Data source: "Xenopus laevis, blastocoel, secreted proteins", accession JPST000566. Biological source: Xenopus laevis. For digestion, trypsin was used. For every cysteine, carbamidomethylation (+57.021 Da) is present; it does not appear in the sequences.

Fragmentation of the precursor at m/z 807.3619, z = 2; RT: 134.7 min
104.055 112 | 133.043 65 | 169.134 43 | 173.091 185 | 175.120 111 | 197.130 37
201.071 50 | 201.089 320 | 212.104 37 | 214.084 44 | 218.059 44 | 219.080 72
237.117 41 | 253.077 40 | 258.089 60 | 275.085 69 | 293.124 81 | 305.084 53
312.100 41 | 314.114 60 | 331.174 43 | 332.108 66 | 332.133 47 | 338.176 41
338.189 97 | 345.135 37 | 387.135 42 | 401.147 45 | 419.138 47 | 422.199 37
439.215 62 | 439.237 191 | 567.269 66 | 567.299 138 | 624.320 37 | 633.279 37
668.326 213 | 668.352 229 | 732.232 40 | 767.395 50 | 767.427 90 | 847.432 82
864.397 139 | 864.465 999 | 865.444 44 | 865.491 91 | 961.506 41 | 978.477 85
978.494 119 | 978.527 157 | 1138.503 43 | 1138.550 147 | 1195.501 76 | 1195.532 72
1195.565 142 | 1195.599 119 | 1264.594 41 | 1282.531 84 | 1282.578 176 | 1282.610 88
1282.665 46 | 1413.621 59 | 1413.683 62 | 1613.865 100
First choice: AEMSGCNPVTQTYR
Chance of being right: 99%
Mods: only the fixed ones; Molecular formula: C65H104N20O24S2; Calculated monoisotopic mass: 1612.6974 Da; Share of listed intensity explained: 64%; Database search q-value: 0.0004; Order not shown by the fragments: A1-E2
Identified fragments: 864.465 y7 | 201.089 b2 | 668.326 y5 | 439.237 y3 | 173.091 a2 | 1282.578 y11 | 1138.550 y9 | 1195.565 y10 | 567.299 y4 | 978.494 y8 | 104.055 imm. M | 175.120 y1 | 847.432 y7-NH3 | 219.080 int MS | 275.085 int CN | 332.108 int GCN | 133.043 imm. C(cam) | 314.114 b3-H2O | 1413.621 y12 | 201.071 int MS-H2O | 767.395 y6 | 332.133 b3 | 419.138 int SGCN | 401.147 b4-H2O | 218.059 int GC | 169.134 int PV-CO | 961.506 y8-NH3 | 1264.594 y11-H2O | 338.176 y2 | 732.232 b7-H2O | 197.130 int PV | 212.104 int NP | 422.199 y3-NH3 | 633.279 y11-NH3^2